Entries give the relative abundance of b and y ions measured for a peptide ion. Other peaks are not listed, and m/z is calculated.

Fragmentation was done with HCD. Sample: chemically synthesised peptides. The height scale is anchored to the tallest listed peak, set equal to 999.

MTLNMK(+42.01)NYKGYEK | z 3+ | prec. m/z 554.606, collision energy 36
147.1128 / 589 [y1]
233.0954 / 440 [b2]
276.1554 / 230 [y2]
439.2187 / 180 [y3]
460.2224 / 70 [b4]
496.2402 / 819 [y4]
536.2771 / 420 [y8²⁺]
601.7974 / 549 [y9²⁺]
624.3351 / 320 [y5]
658.8188 / 999 [y10²⁺]
715.3608 / 360 [y11²⁺]
765.8847 / 140 [y12²⁺]
787.3985 / 460 [y6]
901.4414 / 909 [y7]
1071.5470 / 799 [y8]
1202.5874 / 400 [y9]
1316.6304 / 290 [y10]

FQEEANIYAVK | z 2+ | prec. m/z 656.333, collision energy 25
147.1128 / 120 [y1]
246.1812 / 70 [y2]
276.1343 / 999 [b2]
317.2183 / 120 [y3]
405.1768 / 180 [b3]
480.2816 / 150 [y4]
534.2195 / 40 [b4]
582.7984 / 90 [y10²⁺]
593.3657 / 50 [y5]
605.2566 / 20 [b5]
707.4086 / 90 [y6]
778.4457 / 160 [y7]
832.3835 / 20 [b7]
907.4883 / 220 [y8]
1036.5310 / 799 [y9]
1164.5895 / 10 [y10]
1165.5524 / 10 [b10]

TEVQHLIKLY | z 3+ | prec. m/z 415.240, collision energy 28
182.0812 / 380 [y1]
231.0975 / 440 [b2]
295.1652 / 290 [y2]
298.1454 / 30 [b5²⁺]
325.2178 / 10 [y5²⁺]
330.1660 / 20 [b3]
393.7473 / 519 [y6²⁺]
423.2602 / 340 [y3]
457.7766 / 120 [y7²⁺]
458.2245 / 10 [b4]
475.2769 / 20 [b8²⁺]
507.3108 / 999 [y8²⁺]
531.8190 / 20 [b9²⁺]
536.3442 / 240 [y4]
571.8320 / 599 [y9²⁺]
595.2834 / 50 [b5]
649.4283 / 180 [y5]
708.3675 / 30 [b6]
786.4872 / 360 [y6]
821.4516 / 30 [b7]
914.5458 / 20 [y7]

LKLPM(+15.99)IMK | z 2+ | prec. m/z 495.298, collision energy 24
147.1128 / 50 [y1]
242.1863 / 400 [b2]
278.1533 / 20 [y2]
355.2704 / 230 [b3]
374.7084 / 20 [y6²⁺]
391.2374 / 20 [y3]
438.7559 / 270 [y7²⁺]
538.2728 / 20 [y4]
635.3255 / 749 [y5]
712.4426 / 20 [b6]
748.4096 / 999 [y6]
843.4831 / 40 [b7]
876.5045 / 60 [y7]